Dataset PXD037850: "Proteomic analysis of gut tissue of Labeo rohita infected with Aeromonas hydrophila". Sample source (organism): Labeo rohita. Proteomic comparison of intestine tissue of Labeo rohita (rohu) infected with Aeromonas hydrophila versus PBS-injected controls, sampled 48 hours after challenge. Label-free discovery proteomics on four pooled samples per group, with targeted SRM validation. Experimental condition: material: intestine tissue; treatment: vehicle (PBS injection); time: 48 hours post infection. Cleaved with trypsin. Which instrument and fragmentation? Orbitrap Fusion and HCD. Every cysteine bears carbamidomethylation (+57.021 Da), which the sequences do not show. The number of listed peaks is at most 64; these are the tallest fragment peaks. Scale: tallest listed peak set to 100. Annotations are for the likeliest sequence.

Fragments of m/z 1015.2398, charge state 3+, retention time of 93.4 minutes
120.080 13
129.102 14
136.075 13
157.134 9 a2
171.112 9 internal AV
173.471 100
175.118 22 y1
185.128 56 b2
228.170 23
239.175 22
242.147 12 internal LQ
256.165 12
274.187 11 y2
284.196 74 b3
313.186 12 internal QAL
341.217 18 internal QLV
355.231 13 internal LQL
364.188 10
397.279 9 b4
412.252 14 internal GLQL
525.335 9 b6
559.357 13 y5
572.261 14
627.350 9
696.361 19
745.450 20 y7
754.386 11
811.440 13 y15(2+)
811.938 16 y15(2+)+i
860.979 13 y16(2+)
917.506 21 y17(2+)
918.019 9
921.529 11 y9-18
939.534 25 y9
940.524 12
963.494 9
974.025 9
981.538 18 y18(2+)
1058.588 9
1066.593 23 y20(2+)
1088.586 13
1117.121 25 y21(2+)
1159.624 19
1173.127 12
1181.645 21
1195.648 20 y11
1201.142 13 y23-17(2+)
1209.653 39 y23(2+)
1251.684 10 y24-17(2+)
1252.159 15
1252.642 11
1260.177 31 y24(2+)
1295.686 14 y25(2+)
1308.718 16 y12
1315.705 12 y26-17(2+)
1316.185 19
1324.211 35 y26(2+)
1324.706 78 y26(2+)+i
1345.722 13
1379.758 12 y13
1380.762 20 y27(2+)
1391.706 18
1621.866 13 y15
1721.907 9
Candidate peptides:
  IAVLGATGQTGLQLVNQALQQGHSVTAIVR, probability 99%
Mods: none
Explained intensity: 63%
Precursor neutral mass: 3042.698 Da
Order not fixed by the main ion series: I1-A2, G8-Q9, G11-L12, N16-Q17, G22-H23, S24-V25, T26-I28